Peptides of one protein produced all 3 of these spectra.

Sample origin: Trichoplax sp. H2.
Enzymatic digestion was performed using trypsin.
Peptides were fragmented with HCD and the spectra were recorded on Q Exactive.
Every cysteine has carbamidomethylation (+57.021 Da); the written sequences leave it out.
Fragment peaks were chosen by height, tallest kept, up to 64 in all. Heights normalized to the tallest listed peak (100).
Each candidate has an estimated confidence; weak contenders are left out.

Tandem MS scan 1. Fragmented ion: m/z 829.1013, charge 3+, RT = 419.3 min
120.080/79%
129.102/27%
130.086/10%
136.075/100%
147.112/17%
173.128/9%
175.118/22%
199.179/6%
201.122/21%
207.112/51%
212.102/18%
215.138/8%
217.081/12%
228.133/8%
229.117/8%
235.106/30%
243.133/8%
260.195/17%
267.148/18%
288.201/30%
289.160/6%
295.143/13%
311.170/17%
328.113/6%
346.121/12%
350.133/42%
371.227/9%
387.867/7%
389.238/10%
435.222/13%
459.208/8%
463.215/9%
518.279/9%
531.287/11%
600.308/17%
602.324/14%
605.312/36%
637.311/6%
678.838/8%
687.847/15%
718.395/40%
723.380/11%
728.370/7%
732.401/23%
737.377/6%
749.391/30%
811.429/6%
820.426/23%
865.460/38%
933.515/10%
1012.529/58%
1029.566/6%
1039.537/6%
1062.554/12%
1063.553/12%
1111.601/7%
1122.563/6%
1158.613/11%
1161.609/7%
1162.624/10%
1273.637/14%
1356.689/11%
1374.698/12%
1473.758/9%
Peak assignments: 120.080 = F immonium; 129.102 = y1-H2O+; 130.086 = y1-NH3+; 136.075 = Y immonium; 147.112 = y1+; 173.128 = SI-CO internal; 201.122 = SI internal; 207.112 = a2+; 215.138 = IE-CO internal; 217.081 = DT internal; 229.117 = DI internal; 235.106 = b2+; 243.133 = IE internal; 260.195 = y2+; 267.148 = FF-CO internal; 295.143 = FF internal; 328.113 = EDT-H2O internal; 346.121 = EDT internal; 350.133 = b3+; 371.227 = y3-H2O+; 389.238 = y3+; 435.222 = a4+; 459.208 = IEDT internal; 463.215 = b4+; 518.279 = y4+; 605.312 = y5+; 678.838 = b12-H2O++; 687.847 = b12++; 718.395 = y6+; 728.370 = b13-H2O++; 732.401 = b6+; 737.377 = b13++; 865.460 = y7+; 1012.529 = y8+; 1029.566 = b9+; 1111.601 = y9+; 1158.613 = b10+; 1161.609 = y20++; 1273.637 = b11+; 1356.689 = b12-H2O+; 1374.698 = b12+; 1473.758 = b13+
ID: YADIIRPSIEDTVFFLSEELK - 0.99

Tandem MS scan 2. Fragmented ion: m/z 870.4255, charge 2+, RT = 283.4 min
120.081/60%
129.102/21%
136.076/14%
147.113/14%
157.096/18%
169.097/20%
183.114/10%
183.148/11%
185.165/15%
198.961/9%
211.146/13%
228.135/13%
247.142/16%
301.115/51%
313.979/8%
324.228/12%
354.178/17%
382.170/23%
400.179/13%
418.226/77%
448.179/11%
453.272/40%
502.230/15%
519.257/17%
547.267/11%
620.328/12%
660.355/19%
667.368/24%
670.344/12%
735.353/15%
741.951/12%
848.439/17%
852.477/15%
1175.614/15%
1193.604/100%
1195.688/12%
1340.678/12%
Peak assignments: 120.081 = F immonium; 129.102 = a2+; 147.113 = y1+; 157.096 = b2+; 228.135 = b3+; 301.115 = GAGD internal; 382.170 = b5-H2O+; 400.179 = b5+; 620.328 = y6+; 735.353 = y7+; 848.439 = y8+; 1175.614 = y11-H2O+; 1193.604 = y11+; 1340.678 = y12+
ID: VGAGDFPTFLDSDIGTK - 0.99

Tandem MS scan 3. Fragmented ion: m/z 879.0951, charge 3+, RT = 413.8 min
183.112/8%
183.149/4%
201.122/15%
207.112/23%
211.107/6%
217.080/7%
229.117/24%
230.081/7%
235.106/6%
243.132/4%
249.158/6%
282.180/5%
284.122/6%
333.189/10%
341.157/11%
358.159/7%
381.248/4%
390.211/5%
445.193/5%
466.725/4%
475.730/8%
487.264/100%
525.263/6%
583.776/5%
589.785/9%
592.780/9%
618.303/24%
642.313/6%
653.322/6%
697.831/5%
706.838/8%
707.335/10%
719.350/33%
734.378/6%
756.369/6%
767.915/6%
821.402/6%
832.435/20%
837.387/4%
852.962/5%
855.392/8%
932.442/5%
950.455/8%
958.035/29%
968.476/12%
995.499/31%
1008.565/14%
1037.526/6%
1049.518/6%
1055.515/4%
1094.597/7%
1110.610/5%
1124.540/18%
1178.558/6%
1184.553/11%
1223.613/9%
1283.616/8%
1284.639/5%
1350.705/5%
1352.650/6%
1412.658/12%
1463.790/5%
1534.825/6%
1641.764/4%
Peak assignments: 183.112 = SI-H2O internal; 201.122 = SI internal; 207.112 = a2+; 211.107 = EV-H2O internal; 217.080 = SE internal; 229.117 = EV internal; 235.106 = b2+; 284.122 = PAD internal; 333.189 = y2+; 341.157 = PGW internal; 358.159 = EVE internal; 390.211 = y3+; 445.193 = SEVE internal; 487.264 = y4+; 583.776 = b11-H2O++; 592.780 = b11++; 618.303 = y5+; 642.313 = b12++; 697.831 = b13-H2O++; 706.838 = b13++; 707.335 = b13++ isotope; 719.350 = y6+; 756.369 = b14++; 832.435 = y7+; 837.387 = b8-H2O+; 855.392 = b8+; 968.476 = b9+; 995.499 = y8+; 1055.515 = b10+; 1124.540 = y9+; 1184.553 = b11+; 1223.613 = y10+; 1283.616 = b12+; 1352.650 = y11+; 1412.658 = b13+
ID: SFPADHSILSEVEVEYITMPGWK - 0.99

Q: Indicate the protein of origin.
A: Adenylosuccinate synthetase (TRIADDRAFT_26635, B3S0D3, Trichoplax adhaerens).

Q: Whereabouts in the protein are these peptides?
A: YADIIRPSIEDTVFFLSEELK (209-229), VGAGDFPTFLDSDIGTK (290-306), SFPADHSILSEVEVEYITMPGWK (373-395).

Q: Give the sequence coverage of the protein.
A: The peptides cover 61 of the 442 residues, i.e. 14%.